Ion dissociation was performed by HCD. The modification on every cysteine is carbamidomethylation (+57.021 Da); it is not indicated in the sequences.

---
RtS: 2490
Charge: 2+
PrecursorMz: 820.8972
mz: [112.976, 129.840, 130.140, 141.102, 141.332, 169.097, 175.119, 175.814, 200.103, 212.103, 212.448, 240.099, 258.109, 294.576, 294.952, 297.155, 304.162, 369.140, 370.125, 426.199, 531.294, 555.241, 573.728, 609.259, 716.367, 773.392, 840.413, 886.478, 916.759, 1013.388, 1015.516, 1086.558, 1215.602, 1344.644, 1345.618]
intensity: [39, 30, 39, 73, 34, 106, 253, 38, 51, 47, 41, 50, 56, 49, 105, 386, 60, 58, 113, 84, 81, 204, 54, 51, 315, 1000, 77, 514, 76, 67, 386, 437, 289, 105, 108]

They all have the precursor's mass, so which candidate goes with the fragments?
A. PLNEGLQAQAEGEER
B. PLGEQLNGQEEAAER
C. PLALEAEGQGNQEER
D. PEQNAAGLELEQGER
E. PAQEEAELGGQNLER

Final answer: E, PAQEEAELGGQNLER.

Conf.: almost certain, 99%
Ions assigned:
m/z 175.119: y1
m/z 304.162: y2
m/z 531.294: y4
m/z 716.367: y6
m/z 773.392: y7
m/z 886.478: y8
m/z 1015.516: y9
m/z 1086.558: y10
m/z 1215.602: y11
m/z 1344.644: y12
m/z 169.097: b2
m/z 297.155: b3
m/z 426.199: b4
m/z 555.241: b5
m/z 609.259: b6-NH3
m/z 141.102: a2
m/z 200.103: internal AQ
m/z 240.099: internal QE-H2O
m/z 258.109: internal QE